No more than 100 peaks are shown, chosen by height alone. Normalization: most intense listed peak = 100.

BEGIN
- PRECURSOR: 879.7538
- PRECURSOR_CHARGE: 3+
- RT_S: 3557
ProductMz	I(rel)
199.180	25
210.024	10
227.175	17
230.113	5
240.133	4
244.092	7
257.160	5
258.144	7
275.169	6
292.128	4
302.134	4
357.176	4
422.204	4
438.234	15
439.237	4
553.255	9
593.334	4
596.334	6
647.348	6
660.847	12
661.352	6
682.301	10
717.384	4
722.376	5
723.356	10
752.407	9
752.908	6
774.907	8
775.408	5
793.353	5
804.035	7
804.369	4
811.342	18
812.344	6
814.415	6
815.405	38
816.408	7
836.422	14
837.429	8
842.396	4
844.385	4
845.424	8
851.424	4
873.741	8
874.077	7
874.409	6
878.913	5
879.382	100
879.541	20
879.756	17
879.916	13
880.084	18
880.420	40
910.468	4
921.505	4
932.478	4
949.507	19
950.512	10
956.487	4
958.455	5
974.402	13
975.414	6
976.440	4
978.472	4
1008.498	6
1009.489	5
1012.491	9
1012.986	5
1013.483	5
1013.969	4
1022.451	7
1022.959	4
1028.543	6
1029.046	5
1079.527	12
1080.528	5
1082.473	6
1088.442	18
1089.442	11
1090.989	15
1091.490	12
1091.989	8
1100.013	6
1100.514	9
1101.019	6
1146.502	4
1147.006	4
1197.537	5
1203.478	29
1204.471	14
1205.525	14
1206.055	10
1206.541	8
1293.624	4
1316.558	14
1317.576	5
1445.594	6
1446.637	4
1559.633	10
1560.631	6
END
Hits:
* LLTQHENIKNEIDNYEEDYQK at M+1, probability 90%
PTMs: none
Monoisotopic mass: 2635.2402 Da
Intensity explained: 49%
Protein's organism: Homo sapiens
Precursor neutral mass: 2636.240 Da (M+1 peak)
Order not shown by the fragments: T3-Q4, Q20-K21
What each peak is:
1203.478: y9
199.180: a2
949.507: b8
811.342: y6
1088.442: y8
227.175: b2
1090.989: y17^2
438.234: y3
836.422: b7
1205.525: y19^2
1316.558: y10
974.402: y7
660.847: b11^2
1091.490: y17^2 M+1
1089.442: y8 M+1
950.512: b8 M+1
682.301: y5
1559.633: y12
553.255: y4
1100.514: b18^2 M+1
774.907: b13^2
1091.989: y17^2 M+2
873.741: p-NH3^3
837.429: b7 M+1
874.077: p-NH3^3 M+1
244.092: int. EN
258.144: y2-NH3
1022.451: y16^2
812.344: y6 M+1
1082.473: y17-NH3^2
275.169: y2
1560.631: y12 M+1
661.352: b11^2 M+1
874.409: p-NH3^3 M+2
1101.019: b18^2 M+2
1100.013: b18^2
596.334: b10^2
1445.594: y11
775.408: b13^2 M+1
257.160: y2-H2O
722.376: b6
230.113: int. TQ
932.478: b8-NH3
357.176: int. ENI
593.334: b5
439.237: y3 M+1
292.128: int. YQ
1022.959: y16^2 M+1
717.384: b12^2
1146.502: y18-NH3^2
1147.006: y18-NH3^2 M+1
844.385: y13^2
921.505: a8

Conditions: This one is from Homo sapiens. The sample: material: lung tissue; clinical group: lung adenocarcinoma tumor; method: nanoLC-MS/MS, Q Exactive Plus, data-dependent, label-free. The proteins underwent trypsin digestion. Tandem mass spectra were obtained by HCD.